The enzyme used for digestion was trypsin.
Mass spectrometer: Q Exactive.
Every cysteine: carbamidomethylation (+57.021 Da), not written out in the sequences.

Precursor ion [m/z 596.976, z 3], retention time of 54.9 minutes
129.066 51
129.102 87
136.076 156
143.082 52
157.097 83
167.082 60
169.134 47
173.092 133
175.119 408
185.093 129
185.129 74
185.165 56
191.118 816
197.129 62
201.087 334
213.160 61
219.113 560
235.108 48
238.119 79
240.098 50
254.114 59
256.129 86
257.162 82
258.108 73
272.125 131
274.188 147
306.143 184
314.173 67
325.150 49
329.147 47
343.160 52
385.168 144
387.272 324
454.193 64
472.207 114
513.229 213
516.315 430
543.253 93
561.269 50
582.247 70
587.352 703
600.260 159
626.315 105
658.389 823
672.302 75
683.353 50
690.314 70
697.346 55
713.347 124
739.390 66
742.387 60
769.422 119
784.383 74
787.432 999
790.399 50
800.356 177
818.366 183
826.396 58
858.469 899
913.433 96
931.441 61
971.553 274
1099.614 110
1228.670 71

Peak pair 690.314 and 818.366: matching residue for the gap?
With a residue mass of 128.059, glutamine (Q) matches the gap of 128.052.

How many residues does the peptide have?
The peptide has 17 residues.

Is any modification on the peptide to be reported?
No, none to report.

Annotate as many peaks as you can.
143.082 is internal AA, 157.097 is internal SP-CO, 167.082 is internal SP-H2O, 173.092 is internal AE-CO, 175.119 is y1, 185.093 is internal SP, 185.129 is internal LA, 185.165 is internal IV-CO, 191.118 is a2, 201.087 is internal AE, 213.160 is internal IV, 219.113 is b2, 235.108 is internal FS, 238.119 is internal PSA-H2O, 240.098 is internal EQ-H2O, 254.114 is internal SPS-H2O, 256.129 is internal PSA, 257.162 is y2-NH3, 258.108 is internal EQ, 272.125 is internal SPS, 274.188 is y2, 306.143 is b3, 314.173 is internal LAE, 329.147 is internal AEQ, 343.160 is internal SPSA, 387.272 is y3, 513.229 is internal PSAEQ, 516.315 is y4, 543.253 is b6-H2O, 561.269 is b6, 587.352 is y5, 626.315 is internal PSAEQL, 658.389 is y6, 672.302 is b7-H2O, 690.314 is b7, 742.387 is y14++, 769.422 is y7-H2O, 787.432 is y7, 800.356 is b8-H2O, 818.366 is b8, 858.469 is y8, 971.553 is y9, 1099.614 is y10

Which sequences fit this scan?
AFSPSAEQLAEAAEIVR
Confidence in the match: secure, 99%